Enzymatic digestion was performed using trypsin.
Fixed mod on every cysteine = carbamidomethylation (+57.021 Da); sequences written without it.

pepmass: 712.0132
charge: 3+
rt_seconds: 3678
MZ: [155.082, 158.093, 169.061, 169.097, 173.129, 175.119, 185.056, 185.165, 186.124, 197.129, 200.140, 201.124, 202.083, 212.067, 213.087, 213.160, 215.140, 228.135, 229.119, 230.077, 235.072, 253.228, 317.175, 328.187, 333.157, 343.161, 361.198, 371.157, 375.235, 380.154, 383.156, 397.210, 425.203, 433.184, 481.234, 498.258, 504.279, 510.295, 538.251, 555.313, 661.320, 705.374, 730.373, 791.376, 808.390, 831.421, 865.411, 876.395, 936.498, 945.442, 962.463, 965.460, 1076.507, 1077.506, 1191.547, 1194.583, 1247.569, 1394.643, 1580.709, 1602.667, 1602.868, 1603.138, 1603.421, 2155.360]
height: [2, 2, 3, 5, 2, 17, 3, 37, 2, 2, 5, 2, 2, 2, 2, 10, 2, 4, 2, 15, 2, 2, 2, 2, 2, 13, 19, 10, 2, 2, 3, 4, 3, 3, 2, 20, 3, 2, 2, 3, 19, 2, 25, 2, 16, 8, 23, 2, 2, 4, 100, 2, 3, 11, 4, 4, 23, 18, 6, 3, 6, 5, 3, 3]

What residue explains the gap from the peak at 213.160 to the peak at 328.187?
They sit 115.027 apart, and that matches aspartate (D) (residue mass 115.027).

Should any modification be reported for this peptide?
Modifications to report: none.

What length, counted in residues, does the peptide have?
18 residues long.

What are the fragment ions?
{"175.119": "y1 +R", "361.198": "y2 +W", "498.258": "y3 +H", "661.320": "y4 +Y", "808.390": "y5 +F", "865.411": "y6 +G", "962.463": "y7 +P", "1076.507": "y8 +N", "1247.569": "y10 +GN", "1394.643": "y11 +F", "213.160": "b2 +VL", "328.187": "b3 +D", "555.313": "b5 +NL", "158.093": "y1-17", "481.234": "y3-17", "945.442": "y7-17", "425.203": "b4-17", "185.165": "a2", "155.082": "PG internal", "200.140": "NL-28 internal", "201.124": "LD-28 internal", "202.083": "DN-28 internal", "228.135": "NL internal", "229.119": "LD internal", "230.077": "DN internal", "333.157": "GQF internal", "343.161": "LDN internal", "433.184": "FGNN internal"}

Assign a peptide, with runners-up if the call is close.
{"VLDNLGQFGNNPGFYHWR": "99%"}

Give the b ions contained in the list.
b2, b3 and b5.

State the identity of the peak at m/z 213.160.
It is b2 at m/z 213.160: the first 2 residues (VL), charge 1+.

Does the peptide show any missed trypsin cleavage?
None present.